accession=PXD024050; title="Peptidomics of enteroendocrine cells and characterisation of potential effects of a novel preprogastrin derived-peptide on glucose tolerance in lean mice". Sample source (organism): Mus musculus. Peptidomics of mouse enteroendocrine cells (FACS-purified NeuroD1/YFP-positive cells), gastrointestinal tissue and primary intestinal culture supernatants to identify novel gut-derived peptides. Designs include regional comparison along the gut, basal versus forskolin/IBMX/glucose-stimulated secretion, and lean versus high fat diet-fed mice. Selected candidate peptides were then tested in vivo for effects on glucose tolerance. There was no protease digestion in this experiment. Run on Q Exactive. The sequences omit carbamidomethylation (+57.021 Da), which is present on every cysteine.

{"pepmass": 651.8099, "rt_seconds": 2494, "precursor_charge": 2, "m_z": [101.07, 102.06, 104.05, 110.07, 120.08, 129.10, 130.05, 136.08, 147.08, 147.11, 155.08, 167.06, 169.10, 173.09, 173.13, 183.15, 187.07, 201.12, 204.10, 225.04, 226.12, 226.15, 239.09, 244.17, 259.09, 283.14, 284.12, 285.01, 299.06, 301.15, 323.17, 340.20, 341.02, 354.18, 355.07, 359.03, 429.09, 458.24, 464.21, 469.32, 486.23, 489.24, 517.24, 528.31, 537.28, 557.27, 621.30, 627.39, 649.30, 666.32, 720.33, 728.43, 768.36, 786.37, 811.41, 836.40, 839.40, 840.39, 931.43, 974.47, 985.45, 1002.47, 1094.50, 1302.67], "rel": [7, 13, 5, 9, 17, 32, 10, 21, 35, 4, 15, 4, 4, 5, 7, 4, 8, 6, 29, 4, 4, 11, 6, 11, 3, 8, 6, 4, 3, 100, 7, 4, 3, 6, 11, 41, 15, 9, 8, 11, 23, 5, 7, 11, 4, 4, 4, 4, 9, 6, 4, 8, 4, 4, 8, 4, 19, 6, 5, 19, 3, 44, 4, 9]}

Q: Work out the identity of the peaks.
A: y3 = 301.15, b10 = 1002.47, y1 = 147.08, y2 = 204.10, int PPGAY = 486.23, imm Y = 136.08, a10 = 974.47, b9 = 839.40, int PG = 155.08, y1-NH3 = 130.05, y2-NH3 = 187.07, y3-H2O = 283.14, a9 = 811.41, y4 = 464.21, b5 = 517.24, imm Q = 101.07, int APPG = 323.17, y3-NH3 = 284.12, int PGQA = 354.18, y9-NH3 = 840.39, a5 = 489.24, y8 = 786.37, int PGA = 226.12, int AP = 169.10, b10-NH3 = 985.45

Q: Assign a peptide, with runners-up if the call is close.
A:
#1 YPGQAPPGAYPGQ [confident]

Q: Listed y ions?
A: y1, y2, y3, y4 and y8.

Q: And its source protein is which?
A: Galectin-3 (Lgals3, P16110), residues 44 to 56.

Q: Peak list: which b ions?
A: b5, b9 and b10.

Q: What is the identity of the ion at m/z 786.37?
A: The peak at m/z 786.37 belongs to y8, i.e. the last 8 residues (PPGAYPGQ), charge 1+.